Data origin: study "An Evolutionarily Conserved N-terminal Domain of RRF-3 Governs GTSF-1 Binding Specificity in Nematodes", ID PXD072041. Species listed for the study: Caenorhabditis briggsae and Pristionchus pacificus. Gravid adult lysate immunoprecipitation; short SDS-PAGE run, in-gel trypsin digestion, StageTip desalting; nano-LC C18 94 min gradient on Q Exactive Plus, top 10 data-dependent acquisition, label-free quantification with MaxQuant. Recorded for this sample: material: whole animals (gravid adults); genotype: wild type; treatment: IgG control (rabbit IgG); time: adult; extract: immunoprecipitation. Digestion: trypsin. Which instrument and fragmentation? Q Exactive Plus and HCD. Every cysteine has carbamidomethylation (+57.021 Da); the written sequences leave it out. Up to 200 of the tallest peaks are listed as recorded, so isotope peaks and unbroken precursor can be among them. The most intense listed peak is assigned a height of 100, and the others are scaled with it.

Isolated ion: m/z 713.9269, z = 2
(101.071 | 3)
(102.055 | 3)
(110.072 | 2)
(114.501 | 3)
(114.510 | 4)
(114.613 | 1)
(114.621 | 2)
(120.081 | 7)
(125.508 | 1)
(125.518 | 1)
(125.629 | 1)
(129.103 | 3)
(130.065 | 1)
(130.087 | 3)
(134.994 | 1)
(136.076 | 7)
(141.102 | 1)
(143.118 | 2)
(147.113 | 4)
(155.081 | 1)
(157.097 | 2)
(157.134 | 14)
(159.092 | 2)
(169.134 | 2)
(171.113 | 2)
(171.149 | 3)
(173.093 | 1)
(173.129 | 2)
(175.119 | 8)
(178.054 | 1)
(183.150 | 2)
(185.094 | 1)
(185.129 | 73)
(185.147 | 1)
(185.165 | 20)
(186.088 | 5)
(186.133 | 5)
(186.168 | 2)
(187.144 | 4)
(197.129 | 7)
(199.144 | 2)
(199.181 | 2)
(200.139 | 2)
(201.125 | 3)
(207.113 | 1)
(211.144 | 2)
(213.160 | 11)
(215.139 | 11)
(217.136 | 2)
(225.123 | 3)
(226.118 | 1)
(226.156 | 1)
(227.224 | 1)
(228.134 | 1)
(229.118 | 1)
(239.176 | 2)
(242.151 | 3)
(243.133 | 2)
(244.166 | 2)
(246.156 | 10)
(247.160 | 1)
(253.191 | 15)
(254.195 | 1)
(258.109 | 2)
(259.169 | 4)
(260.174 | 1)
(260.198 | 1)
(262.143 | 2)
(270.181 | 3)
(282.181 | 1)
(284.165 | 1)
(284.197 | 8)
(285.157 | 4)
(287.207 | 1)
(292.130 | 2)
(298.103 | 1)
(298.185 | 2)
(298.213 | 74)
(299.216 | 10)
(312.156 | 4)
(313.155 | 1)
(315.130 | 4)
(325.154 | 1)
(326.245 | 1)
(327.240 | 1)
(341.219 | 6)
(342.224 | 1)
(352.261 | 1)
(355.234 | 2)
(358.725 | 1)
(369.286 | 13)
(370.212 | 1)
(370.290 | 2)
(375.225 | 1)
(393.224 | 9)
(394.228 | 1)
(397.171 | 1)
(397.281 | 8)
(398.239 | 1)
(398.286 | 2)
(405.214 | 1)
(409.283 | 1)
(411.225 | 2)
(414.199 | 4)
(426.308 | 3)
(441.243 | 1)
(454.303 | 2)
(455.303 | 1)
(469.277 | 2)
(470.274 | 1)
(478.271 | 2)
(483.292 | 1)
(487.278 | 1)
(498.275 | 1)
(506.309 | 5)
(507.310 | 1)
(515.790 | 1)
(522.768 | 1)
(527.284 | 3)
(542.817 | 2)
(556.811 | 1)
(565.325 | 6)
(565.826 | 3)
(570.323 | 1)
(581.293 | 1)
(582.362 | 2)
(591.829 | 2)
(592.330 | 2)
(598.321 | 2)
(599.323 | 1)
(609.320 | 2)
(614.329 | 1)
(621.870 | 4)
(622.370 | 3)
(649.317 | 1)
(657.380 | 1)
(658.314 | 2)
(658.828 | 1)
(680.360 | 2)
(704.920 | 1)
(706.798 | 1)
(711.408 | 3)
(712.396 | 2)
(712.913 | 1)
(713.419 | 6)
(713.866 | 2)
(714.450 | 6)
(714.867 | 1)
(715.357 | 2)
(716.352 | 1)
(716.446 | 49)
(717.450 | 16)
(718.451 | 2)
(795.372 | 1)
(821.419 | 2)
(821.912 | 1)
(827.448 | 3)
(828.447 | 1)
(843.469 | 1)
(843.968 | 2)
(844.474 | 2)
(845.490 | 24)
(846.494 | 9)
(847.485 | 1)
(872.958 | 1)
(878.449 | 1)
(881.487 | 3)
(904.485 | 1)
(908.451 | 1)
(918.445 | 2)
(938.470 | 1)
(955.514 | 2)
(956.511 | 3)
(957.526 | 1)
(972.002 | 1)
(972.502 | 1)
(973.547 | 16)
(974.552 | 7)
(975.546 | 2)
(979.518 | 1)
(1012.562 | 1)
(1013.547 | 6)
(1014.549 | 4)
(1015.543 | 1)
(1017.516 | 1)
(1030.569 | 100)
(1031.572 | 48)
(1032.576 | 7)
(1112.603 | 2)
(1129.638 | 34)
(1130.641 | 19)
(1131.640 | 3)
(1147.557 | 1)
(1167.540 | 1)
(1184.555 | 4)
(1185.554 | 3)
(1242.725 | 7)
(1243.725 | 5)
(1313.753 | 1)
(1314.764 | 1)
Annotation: 175.12 y1, 246.16 y2, 393.22 y3, 506.31 y4, 716.45 y6, 358.73 y6 2+, 845.49 y7, 973.55 y8, 487.28 y8 2+, 1030.57 y9, 515.79 y9 2+, 1129.64 y10, 565.33 y10 2+, 1242.73 y11, 621.87 y11 2+, 1313.75 y12, 657.38 y12 2+, 185.13 b2, 298.21 b3, 397.28 b4, 454.30 b5, 582.36 b6, 711.41 b7, 478.27 y8-H2O 2+, 1012.56 y9-H2O, 1013.55 y9-NH3, 1112.60 y10-NH3, 556.81 y10-NH3 2+, 157.13 a2, 369.29 a4, 426.31 a5, 704.92 p-H2O 2+, 129.10 internal-VG-CO, 157.10 internal-VG, 183.15 internal-PI-CO, 185.17 internal-LV-CO, 186.09 internal-GQ, 211.14 internal-PI, 213.16 internal-LV, 258.11 internal-QE, 270.18 internal-LVG, 284.20 internal-ALV, 285.16 internal-VGQ, 315.13 internal-GQE, 341.22 internal-ALVG, 398.24 internal-LVGQ, 414.20 internal-VGQE, 101.07 immonium Q, 102.06 immonium E, 120.08 immonium F, 186.17 internal-LV-CO M+1, 247.16 y2 M+1, 299.22 b3 M+1, 342.22 internal-ALVG M+1, 370.29 a4 M+1, 394.23 y3 M+1, 398.29 b4 M+1, 455.30 b5 M+1, 507.31 y4 M+1, 565.83 y10 2+ M+1, 622.37 y11 2+ M+1, 717.45 y6 M+1, 718.45 y6 M+2, 846.49 y7 M+1, 974.55 y8 M+1, 1014.55 y9-NH3 M+1, 1031.57 y9 M+1, 1032.58 y9 M+2, 1130.64 y10 M+1, 1131.64 y10 M+2, 1243.73 y11 M+1, 1314.76 y12 M+1
Potential peptides:
- IALVGQEPILFAR	99%
Formula: C67H111N17O17
Calculated monoisotopic mass: 1425.8344 Da
Mass error: +3.4 ppm
Bond coverage: 11 of 12
From protein: ABC-type antigen peptide transporter (WBGene00274002, A0A2A6BLX2)
Residues the ladder does not order: P8-I9